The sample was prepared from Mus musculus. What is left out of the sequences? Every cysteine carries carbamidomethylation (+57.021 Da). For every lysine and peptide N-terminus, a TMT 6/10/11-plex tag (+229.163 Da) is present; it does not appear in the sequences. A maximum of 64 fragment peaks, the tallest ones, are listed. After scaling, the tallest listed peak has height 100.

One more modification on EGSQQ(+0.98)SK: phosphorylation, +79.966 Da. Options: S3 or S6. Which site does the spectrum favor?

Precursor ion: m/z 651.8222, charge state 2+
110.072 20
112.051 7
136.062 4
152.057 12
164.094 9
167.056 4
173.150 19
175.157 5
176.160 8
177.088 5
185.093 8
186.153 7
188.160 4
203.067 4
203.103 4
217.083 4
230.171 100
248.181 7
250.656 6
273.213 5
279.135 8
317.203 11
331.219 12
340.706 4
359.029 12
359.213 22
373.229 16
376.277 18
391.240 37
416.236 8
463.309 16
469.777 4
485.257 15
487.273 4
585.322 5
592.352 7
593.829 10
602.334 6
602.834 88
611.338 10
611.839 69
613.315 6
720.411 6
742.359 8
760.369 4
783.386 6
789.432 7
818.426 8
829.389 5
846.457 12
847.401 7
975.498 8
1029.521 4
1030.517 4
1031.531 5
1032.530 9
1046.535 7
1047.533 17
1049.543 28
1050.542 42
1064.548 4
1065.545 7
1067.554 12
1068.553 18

The position is S3, as in EGS(+79.97)QQ(+0.98)SK. y(2)+ at 463.309, y(3)+ at 592.352 and y(4)+ at 720.411 will fit S3 but will not fit S6.

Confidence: high, 98%
Fragment matches:
| m/z | ion |
|---|---|
| 376.277 | y(1)+ |
| 463.309 | y(2)+ |
| 592.352 | y(3)+ |
| 720.411 | y(4)+ |
| 359.213 | b(1)+ |
| 416.236 | b(2)+ |
| 789.432 | y(5)-H3PO4+ |
| 846.457 | y(6)-H3PO4+ |
| 485.257 | b(3)-H3PO4+ |
| 613.315 | b(4)-H3PO4+ |
| 742.359 | b(5)-H3PO4+ |
| 829.389 | b(6)-H3PO4+ |
| 331.219 | a(1)+ |
| 602.834 | precursor-H3PO4++ |
| 230.171 | cleaved tag |